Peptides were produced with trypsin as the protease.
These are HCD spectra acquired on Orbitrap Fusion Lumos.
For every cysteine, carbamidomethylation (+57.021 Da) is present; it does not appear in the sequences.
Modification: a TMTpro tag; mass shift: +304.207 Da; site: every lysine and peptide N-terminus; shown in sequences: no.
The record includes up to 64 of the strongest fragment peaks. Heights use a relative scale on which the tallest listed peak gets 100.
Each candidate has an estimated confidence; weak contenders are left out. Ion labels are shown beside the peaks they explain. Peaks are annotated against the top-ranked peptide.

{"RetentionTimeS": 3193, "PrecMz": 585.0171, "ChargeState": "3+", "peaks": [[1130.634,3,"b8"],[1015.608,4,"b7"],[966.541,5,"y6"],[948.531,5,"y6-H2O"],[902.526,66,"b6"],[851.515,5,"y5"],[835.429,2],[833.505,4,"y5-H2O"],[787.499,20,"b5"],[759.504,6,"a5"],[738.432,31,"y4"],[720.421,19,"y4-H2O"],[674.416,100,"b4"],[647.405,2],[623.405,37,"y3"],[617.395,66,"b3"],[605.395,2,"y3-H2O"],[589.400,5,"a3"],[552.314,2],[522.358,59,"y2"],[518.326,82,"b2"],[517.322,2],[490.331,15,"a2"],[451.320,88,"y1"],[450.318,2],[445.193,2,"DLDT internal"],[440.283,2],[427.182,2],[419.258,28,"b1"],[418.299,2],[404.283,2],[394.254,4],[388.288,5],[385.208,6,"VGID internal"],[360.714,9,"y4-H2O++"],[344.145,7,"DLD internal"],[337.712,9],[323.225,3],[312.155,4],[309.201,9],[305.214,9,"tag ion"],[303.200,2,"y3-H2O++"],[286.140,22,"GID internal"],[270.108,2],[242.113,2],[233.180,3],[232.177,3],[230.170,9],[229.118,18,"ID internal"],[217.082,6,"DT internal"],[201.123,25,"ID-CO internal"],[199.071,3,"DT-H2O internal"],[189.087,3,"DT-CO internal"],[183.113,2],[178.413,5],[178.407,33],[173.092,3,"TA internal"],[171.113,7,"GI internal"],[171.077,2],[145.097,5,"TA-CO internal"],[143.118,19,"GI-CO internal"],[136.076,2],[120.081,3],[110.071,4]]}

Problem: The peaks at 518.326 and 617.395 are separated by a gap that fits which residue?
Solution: A difference of 99.069 is observed; it matches valine (V), residue mass 99.068.

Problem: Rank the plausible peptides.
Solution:
* NVVGIDLDTAK (almost certain, 99%)